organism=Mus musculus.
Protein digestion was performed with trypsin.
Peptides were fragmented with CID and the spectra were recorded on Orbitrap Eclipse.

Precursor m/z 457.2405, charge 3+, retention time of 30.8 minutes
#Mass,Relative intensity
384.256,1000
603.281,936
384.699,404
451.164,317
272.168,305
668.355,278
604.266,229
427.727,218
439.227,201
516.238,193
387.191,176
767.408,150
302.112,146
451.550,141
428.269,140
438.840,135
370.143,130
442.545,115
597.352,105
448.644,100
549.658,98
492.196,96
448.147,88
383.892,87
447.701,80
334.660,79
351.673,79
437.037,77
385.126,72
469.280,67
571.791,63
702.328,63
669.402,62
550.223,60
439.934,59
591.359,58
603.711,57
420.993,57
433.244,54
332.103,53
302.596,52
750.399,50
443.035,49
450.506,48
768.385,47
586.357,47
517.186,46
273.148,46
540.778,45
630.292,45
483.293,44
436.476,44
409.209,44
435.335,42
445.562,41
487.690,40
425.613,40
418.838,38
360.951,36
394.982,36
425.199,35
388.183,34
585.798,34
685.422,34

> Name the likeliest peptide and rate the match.
1. LNAGLQAVSEDPR (0.99)

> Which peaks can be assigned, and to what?
603.281 y5
272.168 y2
668.355 b7
516.238 y4
387.191 y3
767.408 b8
451.550 prec-NH3+++
597.352 b6
351.673 y6++
469.280 b5
571.791 y11++
702.328 y6
332.103 SED internal
750.399 b8-NH3

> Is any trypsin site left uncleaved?
None present.

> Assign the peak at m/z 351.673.
m/z 351.673 is labelled y6++, which refers to the last 6 residues (VSEDPR), charge 2+.

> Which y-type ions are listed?
y2, y3, y4, y5, y6 and y11.

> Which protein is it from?
Retinol-binding protein 3 (Rbp3, P49194), residues 372 to 384; the same sequence is also encoded elsewhere (other genes: 1).